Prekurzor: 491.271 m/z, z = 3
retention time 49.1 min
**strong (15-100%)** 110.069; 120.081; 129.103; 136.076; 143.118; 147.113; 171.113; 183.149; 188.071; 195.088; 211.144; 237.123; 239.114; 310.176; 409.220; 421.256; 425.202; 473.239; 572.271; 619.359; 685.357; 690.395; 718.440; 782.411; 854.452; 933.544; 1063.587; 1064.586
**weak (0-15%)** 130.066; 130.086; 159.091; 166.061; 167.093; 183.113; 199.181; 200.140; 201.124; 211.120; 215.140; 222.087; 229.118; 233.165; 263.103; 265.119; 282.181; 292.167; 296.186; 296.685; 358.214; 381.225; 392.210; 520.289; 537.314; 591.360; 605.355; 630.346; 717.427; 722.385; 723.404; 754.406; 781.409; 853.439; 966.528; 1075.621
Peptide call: AVTHPIAPLFDYK
ID confidence: 0.99
Monoisotopic mass: 1470.7871 Da
Explained intensity: 68%
Backbone bonds with an ion: 10 of 12
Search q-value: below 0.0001
Precursor neutral mass: 1470.791 Da
Order taken from the database: A1-V2, T3-H4
Fragment matches:
ion	m/z
imm. H	110.069
imm. F	120.081
y1-H2O	129.103
y1-NH3	130.086
imm. Y	136.076
a2	143.118
y1	147.113
b2	171.113
internal-VT-H2O	183.113
internal-PI-CO	183.149
internal-VT	201.124
internal-TH-CO	211.120
internal-PI	211.144
internal-TH	239.114
internal-FD	263.103
internal-PIA	282.181
y2-H2O	292.167
y2	310.176
internal-PLF	358.214
a4	381.225
b4	409.220
y3	425.202
internal-PLFD	473.239
y4	572.271
a6	591.360
b6	619.359
y5	685.357
b7	690.395
y6	782.411
y7	853.439
y8	966.528
y9	1063.587

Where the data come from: In terms of species, the sample is from Sordaria macrospora. The sample: strain: R19027 (wild type); genotype: wild type; genome: PRJNA391581; material: mycelium; time: 7 days; medium: BMM liquid medium; method: trypsin digestion, pH 8. The digest was prepared with trypsin.